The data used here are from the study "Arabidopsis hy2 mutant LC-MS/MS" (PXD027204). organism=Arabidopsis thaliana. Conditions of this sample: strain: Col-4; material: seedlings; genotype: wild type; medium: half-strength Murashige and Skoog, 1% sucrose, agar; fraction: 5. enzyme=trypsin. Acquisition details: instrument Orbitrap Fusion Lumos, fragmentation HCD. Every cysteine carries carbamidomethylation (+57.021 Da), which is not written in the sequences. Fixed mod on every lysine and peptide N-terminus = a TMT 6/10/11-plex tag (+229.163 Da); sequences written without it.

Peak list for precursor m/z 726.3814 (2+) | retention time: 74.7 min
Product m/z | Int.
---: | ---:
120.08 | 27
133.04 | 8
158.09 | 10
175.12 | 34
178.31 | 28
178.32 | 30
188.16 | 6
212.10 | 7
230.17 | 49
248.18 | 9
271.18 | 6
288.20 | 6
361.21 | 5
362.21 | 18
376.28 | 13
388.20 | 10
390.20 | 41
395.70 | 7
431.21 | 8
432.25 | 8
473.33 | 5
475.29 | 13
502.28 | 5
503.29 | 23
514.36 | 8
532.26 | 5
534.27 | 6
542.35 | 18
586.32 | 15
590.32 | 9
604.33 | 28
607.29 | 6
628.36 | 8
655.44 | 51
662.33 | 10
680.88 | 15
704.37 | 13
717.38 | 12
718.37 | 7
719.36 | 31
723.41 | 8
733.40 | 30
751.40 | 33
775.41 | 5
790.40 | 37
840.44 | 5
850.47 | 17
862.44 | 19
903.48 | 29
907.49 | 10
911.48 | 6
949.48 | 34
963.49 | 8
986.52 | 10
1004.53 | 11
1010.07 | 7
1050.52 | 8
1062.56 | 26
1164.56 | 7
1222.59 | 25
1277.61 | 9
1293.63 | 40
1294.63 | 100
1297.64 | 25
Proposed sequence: CISEALTCLR, 0.99
Modifications: only the fixed ones | Chemical formula: C57[13C]4H107N16[15N]O19S2 | Theoretical neutral mass: 1450.7475 Da | Precursor error: +0.5 ppm | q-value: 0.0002 | Precursor neutral mass: 1450.748 Da
Fragment assignments: 230.17 intact tag, 390.20 b1, 790.40 b5, 175.12 y1, 949.48 y8, 719.36 b4, 733.40 y6, 903.48 b6, 1062.56 y9, 503.29 b2, 862.44 y7, 362.21 a1, 475.29 a2, 717.38 precursor-H2O++, 1004.53 b7, 986.52 b7-H2O, 158.09 y1-NH3, 590.32 b3, 133.04 C(cam) immonium, 431.21 y3-NH3, 1164.56 b8, 288.20 y2, 271.18 y2-NH3, 532.26 y4-NH3